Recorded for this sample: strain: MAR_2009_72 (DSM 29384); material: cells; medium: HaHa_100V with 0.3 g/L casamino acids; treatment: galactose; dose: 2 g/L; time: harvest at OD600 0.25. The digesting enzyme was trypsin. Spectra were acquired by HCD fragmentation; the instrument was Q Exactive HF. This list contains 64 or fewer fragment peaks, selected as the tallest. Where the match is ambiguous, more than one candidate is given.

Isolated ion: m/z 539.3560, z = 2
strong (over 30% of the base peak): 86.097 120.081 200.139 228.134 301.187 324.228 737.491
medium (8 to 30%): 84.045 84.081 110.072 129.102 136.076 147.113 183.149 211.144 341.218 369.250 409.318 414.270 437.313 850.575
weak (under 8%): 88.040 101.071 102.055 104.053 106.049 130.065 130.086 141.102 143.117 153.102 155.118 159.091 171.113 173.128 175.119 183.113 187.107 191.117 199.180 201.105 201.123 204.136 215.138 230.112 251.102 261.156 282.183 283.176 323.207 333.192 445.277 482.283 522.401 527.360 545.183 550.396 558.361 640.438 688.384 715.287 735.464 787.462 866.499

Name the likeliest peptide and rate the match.
* NILPIILPGK (99%)

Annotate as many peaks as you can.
{"imm. K-NH3": 84.081, "imm. L/I": 86.097, "y1-H2O": 129.102, "y1-NH3": 130.086, "y1": 147.113, "internal LP-CO": 183.149, "y2-NH3": 187.107, "a2": 200.139, "y2": 204.136, "internal LP": 211.144, "b2": 228.134, "y3-H2O": 283.176, "y3": 301.187, "b3-H2O": 323.207, "internal ILP": 324.228, "b3": 341.218, "y7^2": 369.250, "y4": 414.270, "internal ILPI": 437.313, "y5": 527.360, "y6": 640.438, "y7": 737.491, "y8": 850.575}

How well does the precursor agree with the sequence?
Compared with the calculated m/z (539.3552), the error amounts to +1.6 ppm.

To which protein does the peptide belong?
Glutamate synthase (Ferredoxin) (SAMN05192545_0229, A0ABY0TZM4, Maribacter dokdonensis), residues 280 to 289; number of other genes with the same peptide: 1.

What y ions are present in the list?
y1, y2, y3, y4, y5, y6, y7 and y8.

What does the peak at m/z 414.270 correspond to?
Peak m/z 414.270 -> y4: the last 4 residues (LPGK), charge 1+.